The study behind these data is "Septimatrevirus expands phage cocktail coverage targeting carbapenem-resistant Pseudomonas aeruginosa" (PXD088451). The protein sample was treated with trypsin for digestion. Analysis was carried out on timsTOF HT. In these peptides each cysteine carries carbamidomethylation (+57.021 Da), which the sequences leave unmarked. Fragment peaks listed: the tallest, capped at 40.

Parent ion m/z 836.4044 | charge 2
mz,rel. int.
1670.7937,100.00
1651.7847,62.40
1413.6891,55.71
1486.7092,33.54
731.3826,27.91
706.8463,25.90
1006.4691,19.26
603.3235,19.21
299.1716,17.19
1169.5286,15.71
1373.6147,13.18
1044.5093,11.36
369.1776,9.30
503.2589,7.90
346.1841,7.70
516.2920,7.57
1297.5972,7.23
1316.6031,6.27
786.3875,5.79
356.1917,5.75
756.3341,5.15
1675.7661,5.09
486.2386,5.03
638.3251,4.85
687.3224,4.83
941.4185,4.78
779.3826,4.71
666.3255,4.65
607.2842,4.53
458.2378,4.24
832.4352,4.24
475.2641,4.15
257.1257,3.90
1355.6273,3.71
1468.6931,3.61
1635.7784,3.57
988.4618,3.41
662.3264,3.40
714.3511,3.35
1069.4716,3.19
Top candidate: NAIGFYGW[+31.9898]QSGLGNR
ID confidence: probable, 90%
Mods: dioxidation on W8
Calculated mass: 1670.7801 Da
Share of listed intensity explained: 42%
Bonds covered: 10 of 14
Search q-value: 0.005
Precursor neutral mass: 1670.794 Da
Ions assigned:
346.1841,y3
516.2920,y5
603.3235,y6
731.3826,y7
1006.4691,y9
1169.5286,y10
1316.6031,y11
1373.6147,y12
687.3224,y12^2
1486.7092,y13
779.3826,y14^2
299.1716,b3
356.1917,b4
503.2589,b5
666.3255,b6
941.4185,b8
1069.4716,b9
714.3511,y7-17
988.4618,y9-18
1355.6273,y12-18
1468.6931,y13-18
486.2386,b5-17
475.2641,a5